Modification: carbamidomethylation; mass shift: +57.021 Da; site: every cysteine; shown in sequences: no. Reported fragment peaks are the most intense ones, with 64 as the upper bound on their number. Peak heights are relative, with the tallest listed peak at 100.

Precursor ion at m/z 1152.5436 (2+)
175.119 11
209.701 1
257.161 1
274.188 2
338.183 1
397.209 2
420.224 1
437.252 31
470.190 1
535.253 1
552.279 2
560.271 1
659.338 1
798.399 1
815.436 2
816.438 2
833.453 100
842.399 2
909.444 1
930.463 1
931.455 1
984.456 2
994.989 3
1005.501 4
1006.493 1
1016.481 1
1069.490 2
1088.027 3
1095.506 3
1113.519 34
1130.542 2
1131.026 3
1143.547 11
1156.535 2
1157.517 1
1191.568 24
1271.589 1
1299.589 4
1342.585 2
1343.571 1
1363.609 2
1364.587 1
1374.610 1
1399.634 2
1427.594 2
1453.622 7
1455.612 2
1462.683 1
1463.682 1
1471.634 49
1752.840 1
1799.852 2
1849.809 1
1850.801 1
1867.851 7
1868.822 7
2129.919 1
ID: EGEATPTRVGDGEGDPLADYVR
Confidence: 0.99
Lower-ranked matches: none in contention
Modifications: none
Chemical formula: C96H150N28O38
Mass error: +2.6 ppm
Intensity explained: 86%
Cleavages seen: 11 of 21
Order not shown by the fragments: G2-E3, A4-R8, G10-D11, G12-E13, G14-D15, P16-A18
What each peak is: 175.119 [y1], 257.161 [y2-NH3], 274.188 [y2], 397.209 [int(DPLA)], 420.224 [y3-NH3], 437.252 [y3], 470.190 [b5-H2O], 535.253 [y4-NH3], 552.279 [y4], 560.271 [int(PLADY)], 659.338 [int(PLADYV)], 815.436 [y7-H2O], 833.453 [y7], 842.399 [b8], 930.463 [y8-H2O], 931.455 [y8-NH3], 994.989 [y19^2], 1005.501 [y9], 1088.027 [y21^2], 1095.506 [b11-H2O], 1113.519 [b11], 1143.547 [prec-H2O^2], 1191.568 [y11], 1271.589 [a13], 1299.589 [b13], 1363.609 [y13], 1453.622 [b15-H2O], 1462.683 [y14], 1463.682 [y14 M+1], 1471.634 [b15], 1799.852 [y17-NH3], 1849.809 [b19-H2O], 1850.801 [b19-NH3]

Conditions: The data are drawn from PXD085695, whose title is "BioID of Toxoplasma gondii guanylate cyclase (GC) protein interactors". organism=Toxoplasma gondii RH. The study looks for proteins that interact with the Toxoplasma gondii guanylate cyclase (GC) complex using BioID proximity labeling. Tachyzoites expressing endogenously tagged GC-BirA-3HA and parental untagged tachyzoites were labeled with biotin, and biotinylated proteins were captured on streptavidin beads and identified by LC-MS/MS, with two biological replicates per line. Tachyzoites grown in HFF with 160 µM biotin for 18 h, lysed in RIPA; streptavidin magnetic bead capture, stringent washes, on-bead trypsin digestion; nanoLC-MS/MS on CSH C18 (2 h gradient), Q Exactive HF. Sample details: strain: RH; material: tachyzoites (purified from human foreskin fibroblasts); treatment: biotin 160 µM; time: 18 h; medium: D10 medium on human foreskin fibroblasts; extract: streptavidin pull-down of biotinylated proteins, on-bead trypsin digest. Digestion of the proteins employed trypsin.